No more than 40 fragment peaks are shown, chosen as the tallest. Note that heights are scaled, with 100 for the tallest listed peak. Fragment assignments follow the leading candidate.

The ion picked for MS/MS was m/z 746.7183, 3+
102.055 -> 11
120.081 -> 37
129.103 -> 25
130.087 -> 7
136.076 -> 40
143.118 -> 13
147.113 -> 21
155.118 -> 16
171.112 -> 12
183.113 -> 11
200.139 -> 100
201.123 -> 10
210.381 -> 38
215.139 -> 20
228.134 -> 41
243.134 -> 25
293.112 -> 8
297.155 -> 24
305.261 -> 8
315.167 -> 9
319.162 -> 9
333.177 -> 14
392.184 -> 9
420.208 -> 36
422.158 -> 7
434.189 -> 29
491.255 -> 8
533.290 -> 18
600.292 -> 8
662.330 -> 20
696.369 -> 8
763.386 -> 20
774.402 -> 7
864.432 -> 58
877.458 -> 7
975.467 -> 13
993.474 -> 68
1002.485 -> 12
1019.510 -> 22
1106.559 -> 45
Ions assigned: y1 (147.113); y3 (333.177); y4 (420.208); y5 (533.290); y6 (662.330); y7 (763.386); y8 (864.432); y9 (993.474); y10 (1106.559); b2 (228.134); b3 (315.167); b9 (1019.510); y1-H2O (129.103); y1-NH3 (130.087); y9-H2O (975.467); b3-H2O (297.155); b9-NH3 (1002.485); a2 (200.139); int LG-CO (143.118); int LG (171.112); int LS-H2O (183.113); int LS (201.123); int EL-CO (215.139); int EL (243.134); int YE (293.112); int YEE (422.158); E immonium (102.055); Y immonium (136.076)
Matches:
- NLSLYEELGILETTELSGEK (prob. 0.99)
Elemental formula: C98H160N22O37 | Error: +0.7 ppm | Bonds covered: 12 of 19 | Neutral mass: 2237.133 Da

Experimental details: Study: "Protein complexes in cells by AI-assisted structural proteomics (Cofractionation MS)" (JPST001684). In terms of species, the sample is from Bacillus subtilis subsp. subtilis str. 168. Sample conditions: strain: 168. The peptides result from digestion with trypsin. Measured on Q Exactive.